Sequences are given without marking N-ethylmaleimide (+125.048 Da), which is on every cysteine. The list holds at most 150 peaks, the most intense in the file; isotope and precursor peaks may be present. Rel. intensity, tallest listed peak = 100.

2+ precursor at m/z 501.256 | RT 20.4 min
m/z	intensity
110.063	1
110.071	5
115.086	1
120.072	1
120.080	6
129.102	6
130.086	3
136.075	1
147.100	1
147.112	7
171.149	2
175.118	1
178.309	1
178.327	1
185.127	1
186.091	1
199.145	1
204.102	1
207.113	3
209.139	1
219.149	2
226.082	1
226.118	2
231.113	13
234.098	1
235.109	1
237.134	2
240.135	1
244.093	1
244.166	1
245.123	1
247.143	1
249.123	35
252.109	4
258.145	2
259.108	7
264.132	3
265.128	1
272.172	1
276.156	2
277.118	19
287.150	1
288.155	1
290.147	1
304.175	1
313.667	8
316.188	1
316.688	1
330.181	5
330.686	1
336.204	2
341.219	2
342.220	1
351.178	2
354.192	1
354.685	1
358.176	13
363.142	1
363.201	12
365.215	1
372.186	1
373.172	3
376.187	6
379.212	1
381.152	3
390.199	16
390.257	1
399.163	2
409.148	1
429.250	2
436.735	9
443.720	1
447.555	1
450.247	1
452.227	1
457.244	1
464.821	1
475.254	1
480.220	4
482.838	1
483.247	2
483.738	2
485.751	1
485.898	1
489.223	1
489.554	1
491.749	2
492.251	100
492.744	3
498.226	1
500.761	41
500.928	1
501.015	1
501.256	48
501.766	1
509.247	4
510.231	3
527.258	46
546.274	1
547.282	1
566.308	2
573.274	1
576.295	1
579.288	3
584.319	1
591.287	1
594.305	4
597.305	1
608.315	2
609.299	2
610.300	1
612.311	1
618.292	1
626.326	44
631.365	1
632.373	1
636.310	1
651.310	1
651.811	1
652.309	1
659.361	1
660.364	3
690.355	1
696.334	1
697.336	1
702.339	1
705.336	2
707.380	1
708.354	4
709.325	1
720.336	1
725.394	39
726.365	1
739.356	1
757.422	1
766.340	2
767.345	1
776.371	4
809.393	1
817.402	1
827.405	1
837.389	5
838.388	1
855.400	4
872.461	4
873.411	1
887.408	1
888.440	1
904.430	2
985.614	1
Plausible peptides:
  EFVVHNEK, 99%
Chemical formula: C45H68N12O14
Calculated monoisotopic mass: 1000.4978 Da
Matched intensity: 78%
Bonds covered: 7 of 7
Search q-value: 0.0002
Neutral mass: 1000.497 Da
Fragment ions: 110.071 imm. H, 120.080 imm. F, 129.102 y1-H2O, 130.086 y1-NH3, 147.112 y1, 171.149 internal-VV-CO, 199.145 internal-VV, 209.139 internal-VH-CO, 219.149 internal-FV-CO, 226.082 internal-NE-H2O, 237.134 internal-VH, 244.093 internal-NE, 247.143 internal-FV, 249.123 a2, 252.109 internal-HN, 258.145 y2-H2O, 259.108 b2-H2O, 264.132 y4++, 276.156 y2, 277.118 b2, 313.667 y5++, 336.204 internal-VVH, 351.178 internal-VHN, 354.192 y6-H2O++, 354.685 y6-NH3++, 358.176 b3-H2O, 363.142 internal-HNE-H2O, 363.201 y6++, 372.186 y3-H2O, 373.172 y3-NH3, 376.187 b3, 381.152 internal-HNE, 390.199 y3, 436.735 y7++, 450.247 internal-VVHN, 457.244 b4-H2O, 475.254 b4, 480.220 internal-VHNE, 492.251 prec-H2O++, 492.744 prec-NH3++, 501.256 prec++, 509.247 y4-H2O, 510.231 y4-NH3, 527.258 y4, 584.319 a5, 594.305 b5-H2O, 608.315 y5-H2O, 609.299 y5-NH3, 610.300 y5-NH3 M+1, 612.311 b5, 626.326 y5, 707.380 y6-H2O, 709.325 b6-NH3, 725.394 y6, 827.405 a7, 837.389 b7-H2O, 838.388 b7-H2O M+1, 855.400 b7, 872.461 y7

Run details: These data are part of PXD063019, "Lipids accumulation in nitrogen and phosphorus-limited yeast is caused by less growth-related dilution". The study's record names Yarrowia lipolytica and Rhodotorula toruloides. Experimental condition: strain: IFO0880; material: cells; method: label-free data-dependent acquisition, Orbitrap Fusion Lumos. Proteins were digested with trypsin. Fragmentation | HCD.